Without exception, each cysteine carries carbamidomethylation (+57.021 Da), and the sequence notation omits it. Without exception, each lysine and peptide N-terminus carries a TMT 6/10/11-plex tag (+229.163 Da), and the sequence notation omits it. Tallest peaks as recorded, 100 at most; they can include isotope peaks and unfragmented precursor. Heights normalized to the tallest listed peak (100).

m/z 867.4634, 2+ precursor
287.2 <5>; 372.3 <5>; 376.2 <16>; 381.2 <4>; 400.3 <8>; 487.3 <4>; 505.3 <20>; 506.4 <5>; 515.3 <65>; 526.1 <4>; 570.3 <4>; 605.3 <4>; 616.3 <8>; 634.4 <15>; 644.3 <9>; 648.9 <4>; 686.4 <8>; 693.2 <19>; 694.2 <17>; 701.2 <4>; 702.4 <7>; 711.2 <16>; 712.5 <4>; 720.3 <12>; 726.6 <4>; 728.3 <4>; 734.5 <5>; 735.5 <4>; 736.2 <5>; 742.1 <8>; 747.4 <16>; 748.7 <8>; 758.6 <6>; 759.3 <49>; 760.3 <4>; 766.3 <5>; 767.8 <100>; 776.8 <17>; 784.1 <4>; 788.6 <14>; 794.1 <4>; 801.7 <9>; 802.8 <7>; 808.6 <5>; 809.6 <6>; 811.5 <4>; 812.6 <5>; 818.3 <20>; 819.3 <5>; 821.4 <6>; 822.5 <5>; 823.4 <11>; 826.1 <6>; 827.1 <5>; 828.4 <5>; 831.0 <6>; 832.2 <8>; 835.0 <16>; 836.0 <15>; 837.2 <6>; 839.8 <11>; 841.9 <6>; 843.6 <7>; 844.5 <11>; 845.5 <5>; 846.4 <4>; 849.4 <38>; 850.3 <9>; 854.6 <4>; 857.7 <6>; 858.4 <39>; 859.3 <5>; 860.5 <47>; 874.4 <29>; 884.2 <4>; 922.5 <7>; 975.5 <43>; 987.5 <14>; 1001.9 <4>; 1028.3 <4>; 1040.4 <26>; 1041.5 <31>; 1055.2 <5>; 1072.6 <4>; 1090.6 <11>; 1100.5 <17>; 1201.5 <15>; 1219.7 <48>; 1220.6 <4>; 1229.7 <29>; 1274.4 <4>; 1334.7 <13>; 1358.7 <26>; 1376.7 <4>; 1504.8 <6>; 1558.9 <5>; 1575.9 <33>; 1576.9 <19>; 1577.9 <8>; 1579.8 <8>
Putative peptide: GIDEDDLLEEK
How sure: 0.99
Lower-ranked matches: none
Modified residues: only the fixed ones
Theoretical neutral mass: 1732.9137 Da
Precursor mass error: -0.8 ppm
Protein: SPT3 homolog, SAGA and STAGA complex component (Supt3h, A0A8I5YBB9)
Organism: Rattus norvegicus
Observed mass: 1732.912 Da
Stretches of unproven order: none
Annotated peaks: 287.2 b1 | 372.3 a2 | 376.2 y1 | 400.3 b2 | 505.3 y2 | 506.4 y2 iso1 | 515.3 b3 | 616.3 a4 or y3-H2O | 634.4 y3 | 644.3 b4 | 747.4 y4 | 759.3 b5 | 760.3 b5 iso1 | 843.6 y5-NH3 | 858.4 precursor-H2O^2 | 860.5 y5 | 874.4 b6 | 975.5 y6 | 987.5 b7 | 1090.6 y7 | 1100.5 b8 | 1201.5 y8-H2O or a9 | 1219.7 y8 | 1220.6 y8 iso1 | 1229.7 b9 | 1334.7 y9 | 1358.7 b10

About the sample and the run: Taxonomy: Rattus norvegicus. Sample details: strain: Han Wistar (RjHan:WI); time: 12 weeks on diet; diet: CDAA and CSAA animals mixed in one TMT plex. Cleaved with trypsin. Instrument used: Orbitrap Fusion Lumos. Fragmentation used: CID. Expect fragment mass errors of up to 0.5 m/z.